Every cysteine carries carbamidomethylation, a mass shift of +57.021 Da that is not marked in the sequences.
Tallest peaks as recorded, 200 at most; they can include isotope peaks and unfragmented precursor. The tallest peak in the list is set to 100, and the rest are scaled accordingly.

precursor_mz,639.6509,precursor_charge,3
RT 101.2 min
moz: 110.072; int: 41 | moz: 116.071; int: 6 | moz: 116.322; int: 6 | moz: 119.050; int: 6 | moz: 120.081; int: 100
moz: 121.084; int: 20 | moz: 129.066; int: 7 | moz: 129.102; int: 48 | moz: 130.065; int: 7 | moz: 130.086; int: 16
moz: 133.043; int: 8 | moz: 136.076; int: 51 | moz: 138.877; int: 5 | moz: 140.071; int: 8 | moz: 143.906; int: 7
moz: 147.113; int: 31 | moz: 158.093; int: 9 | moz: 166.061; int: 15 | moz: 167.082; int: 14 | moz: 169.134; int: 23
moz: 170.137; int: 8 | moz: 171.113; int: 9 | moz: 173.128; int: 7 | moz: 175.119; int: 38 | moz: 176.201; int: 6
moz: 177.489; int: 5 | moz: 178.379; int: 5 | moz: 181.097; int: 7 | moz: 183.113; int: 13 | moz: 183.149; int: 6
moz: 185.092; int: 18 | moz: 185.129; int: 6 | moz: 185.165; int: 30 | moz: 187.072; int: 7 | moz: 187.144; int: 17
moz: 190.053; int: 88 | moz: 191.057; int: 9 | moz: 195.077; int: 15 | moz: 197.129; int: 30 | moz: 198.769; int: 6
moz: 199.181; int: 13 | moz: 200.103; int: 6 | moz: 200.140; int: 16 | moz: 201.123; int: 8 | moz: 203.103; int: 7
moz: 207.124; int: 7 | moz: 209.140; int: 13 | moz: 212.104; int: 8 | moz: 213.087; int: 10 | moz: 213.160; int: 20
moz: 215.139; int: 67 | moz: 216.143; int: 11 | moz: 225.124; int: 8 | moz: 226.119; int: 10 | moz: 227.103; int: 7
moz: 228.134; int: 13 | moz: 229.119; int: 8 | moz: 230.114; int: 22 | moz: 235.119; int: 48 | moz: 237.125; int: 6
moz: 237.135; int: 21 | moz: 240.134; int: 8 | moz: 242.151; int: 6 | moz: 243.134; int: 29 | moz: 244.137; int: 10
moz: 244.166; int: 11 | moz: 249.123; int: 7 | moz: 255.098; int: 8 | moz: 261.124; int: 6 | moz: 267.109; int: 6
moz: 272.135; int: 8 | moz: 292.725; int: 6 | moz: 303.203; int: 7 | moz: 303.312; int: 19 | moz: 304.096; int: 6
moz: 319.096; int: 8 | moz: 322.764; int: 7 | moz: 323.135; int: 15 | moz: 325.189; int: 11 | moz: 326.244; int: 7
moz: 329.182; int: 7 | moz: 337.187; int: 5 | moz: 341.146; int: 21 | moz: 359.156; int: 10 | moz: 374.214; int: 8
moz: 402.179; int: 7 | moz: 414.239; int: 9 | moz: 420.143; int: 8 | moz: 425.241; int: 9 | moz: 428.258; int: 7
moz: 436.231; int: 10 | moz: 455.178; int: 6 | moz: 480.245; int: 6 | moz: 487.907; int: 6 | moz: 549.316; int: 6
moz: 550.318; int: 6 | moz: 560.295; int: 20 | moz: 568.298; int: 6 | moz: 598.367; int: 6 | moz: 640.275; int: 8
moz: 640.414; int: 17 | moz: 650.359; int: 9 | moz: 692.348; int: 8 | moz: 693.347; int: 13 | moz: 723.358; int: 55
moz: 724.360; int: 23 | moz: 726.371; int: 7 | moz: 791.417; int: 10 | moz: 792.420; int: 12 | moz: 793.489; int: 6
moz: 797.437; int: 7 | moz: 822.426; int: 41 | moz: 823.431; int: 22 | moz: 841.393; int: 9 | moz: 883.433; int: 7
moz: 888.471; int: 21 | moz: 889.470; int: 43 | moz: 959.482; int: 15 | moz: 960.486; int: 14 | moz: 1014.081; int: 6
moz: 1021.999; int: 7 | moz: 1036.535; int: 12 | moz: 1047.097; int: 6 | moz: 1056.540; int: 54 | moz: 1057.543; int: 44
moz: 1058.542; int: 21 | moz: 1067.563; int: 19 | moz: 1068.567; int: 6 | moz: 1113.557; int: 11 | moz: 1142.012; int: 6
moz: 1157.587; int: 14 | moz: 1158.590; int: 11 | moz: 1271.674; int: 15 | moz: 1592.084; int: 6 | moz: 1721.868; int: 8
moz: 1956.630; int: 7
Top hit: (ac)-M(ox)ETQVLTPHVYWAQR 99%
Modifications: acetylation on the N-terminus and oxidation on M1; Theoretical neutral mass: 1915.9251 Da; Intensity explained: 33%; Cleavages seen: 11 of 14; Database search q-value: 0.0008; Taxon: Mus musculus; Neutral mass: 1915.931 Da; Residues whose order the peaks leave open: Q4-L6, A13-Q14
Interpreted peaks: b1 (190.053); y5 (723.358); y8 (1056.540); Y immonium (136.076); y8+i (1057.543); H immonium (110.072); y6 (822.426); y1 (175.119); y5+i (724.360); y6+i (823.431); y8+2i (1058.542); int(ETQ-H2O) (341.146); y4 (560.295); y7 (959.482); y9 (1157.587); y7+i (960.486); y9+i (1158.590); y13-NH3^2 (791.417); int(ETQ) (359.156); b1+i (191.057); y1-NH3 (158.093); b3 (420.143); y3 (374.214); b2 (319.096); b2-CH4SO (255.098); y4-NH3^2 (272.135); int(TQV) (329.182); y7^2 (480.245)
Probable second peptide in the scan: IVLLDSSLEYK, 2+, precursor 640.37. Ions: y1 (147.113); b2 (213.160); b3 (326.244); y6 (726.371); y7 (841.393); y9 (1067.563)

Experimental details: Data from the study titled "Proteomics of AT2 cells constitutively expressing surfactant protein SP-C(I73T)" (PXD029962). The material is from Mus musculus. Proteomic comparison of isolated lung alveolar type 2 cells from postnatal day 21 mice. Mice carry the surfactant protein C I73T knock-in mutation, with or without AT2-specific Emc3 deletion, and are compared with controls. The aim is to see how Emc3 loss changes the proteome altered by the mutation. AT2 cells isolated, proteins extracted by MPLEx, reduced, alkylated, trypsin digested, C18 desalted; nanoLC (70 cm C18) on Q Exactive HF-X, data-dependent HCD, label-free. Recorded for this sample: strain: C57BL/6J; material: isolated lung alveolar type 2 cells; genotype: Sftpc I73T knock-in with Emc3 deletion in AT2 cells (I73T/CreERT;Emc3 flox/flox). Proteins were digested with trypsin. Method used for fragmentation: HCD.